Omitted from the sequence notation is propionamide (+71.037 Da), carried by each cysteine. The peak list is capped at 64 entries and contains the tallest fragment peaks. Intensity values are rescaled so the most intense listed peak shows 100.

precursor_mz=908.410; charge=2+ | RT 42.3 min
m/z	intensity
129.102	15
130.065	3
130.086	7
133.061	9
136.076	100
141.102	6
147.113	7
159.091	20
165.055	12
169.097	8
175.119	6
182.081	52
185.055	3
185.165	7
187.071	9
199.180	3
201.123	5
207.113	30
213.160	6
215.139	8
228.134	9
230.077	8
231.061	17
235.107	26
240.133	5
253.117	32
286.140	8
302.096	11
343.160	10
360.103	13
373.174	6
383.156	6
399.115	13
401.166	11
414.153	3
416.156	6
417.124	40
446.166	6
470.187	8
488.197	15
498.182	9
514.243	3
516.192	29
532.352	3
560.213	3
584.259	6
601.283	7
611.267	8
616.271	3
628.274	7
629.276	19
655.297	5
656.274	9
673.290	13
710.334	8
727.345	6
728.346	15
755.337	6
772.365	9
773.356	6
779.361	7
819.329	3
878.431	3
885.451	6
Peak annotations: 182.08 is y1, 253.12 is y2, 231.06 is b2, 360.10 is b3, 417.12 is b4, 516.19 is b5, 629.28 is b6, 728.35 is b7, 235.11 is y2-H2O, 399.12 is b4-H2O, 498.18 is b5-H2O, 611.27 is b6-H2O, 710.33 is b7-H2O, 488.20 is a5, 601.28 is a6, 185.17 is int(VL-CO), 187.07 is int(EG), 213.16 is int(VL), 228.13 is int(NI), 230.08 is int(DN), 286.14 is int(EGV), 302.10 is int(DEG), 343.16 is int(DNI), 401.17 is int(DEGV), 416.16 is int(WDN), 446.17 is int(GSWD), 136.08 is imm. Y, 159.09 is imm. W
Top candidate: DDEGVLVGSWDNIYAY
Confidence: almost certain, 99%
Alternative assignments: none
Modified residues: none
Chemical formula: C82H114N18O29
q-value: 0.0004
Source protein: Coagulation factor XIII A chain (F13A1, P00488)
Position in protein: 271-286
Organism: Homo sapiens
Precursor neutral mass: 1814.805 Da
Peptide ends: one end was not made by the enzyme
Order not shown by the fragments: G8-Y14

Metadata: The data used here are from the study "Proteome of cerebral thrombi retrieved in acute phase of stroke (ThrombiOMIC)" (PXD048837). Source species: Homo sapiens. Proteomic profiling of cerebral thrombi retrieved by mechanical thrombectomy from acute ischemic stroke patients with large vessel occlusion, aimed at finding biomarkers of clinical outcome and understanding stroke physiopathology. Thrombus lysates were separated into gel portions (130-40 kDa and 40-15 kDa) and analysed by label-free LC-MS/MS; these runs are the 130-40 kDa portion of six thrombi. The sample: material: cerebral thrombus; clinical group: acute ischemic stroke with large vessel occlusion; treatment: mechanical thrombectomy; extract: gel portion 130-40 kDa, in-gel tryptic digest. Digestion of the proteins employed trypsin. How were the spectra acquired? On Q Exactive, using HCD.